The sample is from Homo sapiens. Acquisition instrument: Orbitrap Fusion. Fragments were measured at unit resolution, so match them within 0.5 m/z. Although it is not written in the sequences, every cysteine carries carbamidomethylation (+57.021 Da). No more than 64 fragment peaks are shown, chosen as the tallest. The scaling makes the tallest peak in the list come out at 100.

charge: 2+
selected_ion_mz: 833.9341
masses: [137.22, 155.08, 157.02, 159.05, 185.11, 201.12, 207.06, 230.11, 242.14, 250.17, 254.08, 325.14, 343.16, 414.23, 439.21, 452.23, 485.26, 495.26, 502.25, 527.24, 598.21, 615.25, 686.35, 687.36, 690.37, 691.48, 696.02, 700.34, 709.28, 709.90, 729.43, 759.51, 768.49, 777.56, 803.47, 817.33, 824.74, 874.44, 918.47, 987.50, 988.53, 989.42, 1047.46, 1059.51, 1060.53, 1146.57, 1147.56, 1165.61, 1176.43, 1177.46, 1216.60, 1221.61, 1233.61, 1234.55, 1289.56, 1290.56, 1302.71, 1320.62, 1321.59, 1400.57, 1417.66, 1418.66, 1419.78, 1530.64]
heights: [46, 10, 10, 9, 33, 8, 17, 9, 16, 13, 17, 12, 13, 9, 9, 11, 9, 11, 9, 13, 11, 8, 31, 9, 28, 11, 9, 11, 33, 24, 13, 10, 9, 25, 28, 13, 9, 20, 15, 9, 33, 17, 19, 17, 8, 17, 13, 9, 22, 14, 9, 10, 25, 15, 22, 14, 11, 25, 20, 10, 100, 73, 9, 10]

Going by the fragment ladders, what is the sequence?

The precursor at m/z 833.9341, charge 2+, has a neutral mass of 1665.854 Da.

y series, C-terminal end first, starting from the mass of water plus a proton (19.018):
y ion 185.11: +166.09 = a gap that this step does not resolve
y ion 242.14: +57.03 = G
y ion 502.25: +260.11 = possibly E + M, or F + L/I, or L/I + M(+15.99), or P + Y
y ion 686.35: +184.10 = possibly A + L/I, or P + S
y ion 817.33: +130.98 = M
y ion 918.47: +101.14 = T
y ion 1047.46: +128.99 = E
y ion 1176.43: +128.97 = E
y ion 1289.56: +113.13 = L/I
y ion 1417.66: +128.10 = K/Q
y ion 1530.64: +112.98 = L/I
The last y ion falls 136.22 short of MH+, which corresponds to a gap that this step does not resolve

b series, N-terminal end first, starting from the mass of a proton (1.007):
b ion 250.17: +249.16 = a gap that this step does not resolve
b ion 1165.61: +915.44 = a gap that this step does not resolve

The steps fix {136.22}L(K/Q)LEETM{184.10}{260.11}G{166.09}, where a mass stands for residues that they leave open. I and L are not distinguished.

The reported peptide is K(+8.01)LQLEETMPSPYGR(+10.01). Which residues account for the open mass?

Gap 136.22 -> K(+8.01) (136.109)
Gap 184.10 -> PS (184.085)
Gap 260.11 -> PY (260.116)
Gap 166.09 -> R(+10.01) (166.109)
Calculated mass 1665.852 Da; observed 1665.854 Da.

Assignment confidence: 0.99
Matched peaks: y1 (185.11); y2 (242.14); y4 (502.25); y6 (686.35); y7 (817.33); y8 (918.47); y9 (1047.46); y10 (1176.43); y11 (1289.56); y12 (1417.66); y12++ (709.28); y13 (1530.64); b2 (250.17); b10 (1165.61); y4-NH3 (485.26); y6 13C (687.36); y10 13C (1177.46); y11 13C (1290.56); y12 13C (1418.66)